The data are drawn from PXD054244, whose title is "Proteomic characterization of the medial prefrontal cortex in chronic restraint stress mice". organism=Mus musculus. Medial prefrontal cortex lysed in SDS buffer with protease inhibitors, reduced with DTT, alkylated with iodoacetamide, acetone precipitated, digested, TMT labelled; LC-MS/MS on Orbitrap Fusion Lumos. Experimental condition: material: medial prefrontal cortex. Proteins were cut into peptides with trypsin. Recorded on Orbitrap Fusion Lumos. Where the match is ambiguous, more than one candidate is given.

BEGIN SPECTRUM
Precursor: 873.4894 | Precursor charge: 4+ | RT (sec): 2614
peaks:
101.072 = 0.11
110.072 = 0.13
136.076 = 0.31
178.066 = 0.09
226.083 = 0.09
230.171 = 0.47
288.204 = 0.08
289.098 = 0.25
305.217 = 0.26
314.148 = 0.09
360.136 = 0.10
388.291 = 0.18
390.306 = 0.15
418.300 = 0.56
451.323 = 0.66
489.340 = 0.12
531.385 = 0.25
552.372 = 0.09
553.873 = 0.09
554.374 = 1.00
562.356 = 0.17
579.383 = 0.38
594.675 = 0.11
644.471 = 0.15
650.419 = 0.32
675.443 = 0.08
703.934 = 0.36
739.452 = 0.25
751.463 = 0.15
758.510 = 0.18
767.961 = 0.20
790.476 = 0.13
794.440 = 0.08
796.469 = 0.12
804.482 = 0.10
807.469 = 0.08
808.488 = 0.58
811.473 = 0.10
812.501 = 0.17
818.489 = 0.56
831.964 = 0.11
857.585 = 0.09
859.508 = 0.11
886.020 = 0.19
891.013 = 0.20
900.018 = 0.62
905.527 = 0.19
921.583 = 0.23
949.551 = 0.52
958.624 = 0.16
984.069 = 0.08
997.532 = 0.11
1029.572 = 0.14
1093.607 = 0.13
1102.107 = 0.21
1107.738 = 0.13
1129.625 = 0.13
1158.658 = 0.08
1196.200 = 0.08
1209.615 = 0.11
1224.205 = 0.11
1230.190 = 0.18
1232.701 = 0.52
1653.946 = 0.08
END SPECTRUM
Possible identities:
  (tmtpro)-IASVK(tmtpro)PSDAGTYVC(cam)QAQNALGTAQK(tmtpro) - almost certain, 99%
Formula: C133[13C]21H255N35[15N]6O47S | Error: +6.1 ppm | Bond coverage: 18 of 24 | Taxon: Mus musculus | Residues the ladder does not order: S3-V4, P6-D8, A16-A19
Peak annotations: y1 (451.323), y2 (579.383), y3 (650.419), y4 (751.463), y5 (808.488), y6 (921.583), b1 (418.300), b2 (489.340), b4 (675.443), b5 (1107.738), b5++ (554.374), b8++ (703.934), b9++ (739.452), b10++ (767.961), b11++ (818.489), b12++ (900.018), b13++ (949.551), b14++ (1029.572), b15++ (1093.607), y2-NH3 (562.356), y5-H2O (790.476), b12-H2O++ (891.013), a1 (390.306), int(C(cam)Q) (289.098), int(AQN) (314.148), int(C(cam)QA) (360.136), immonium Q (101.072), immonium Y (136.076), cleaved tag (305.217)
Probably co-isolated: (tmtpro)-LLLNVTPTVRPDADQMTK(tmtpro) [z=3] - b2 (531.385), y2 (552.372), b3 (644.471), b4 (758.510), y4 (811.473), b5 (857.585), y6 (997.532), y8 (1209.615)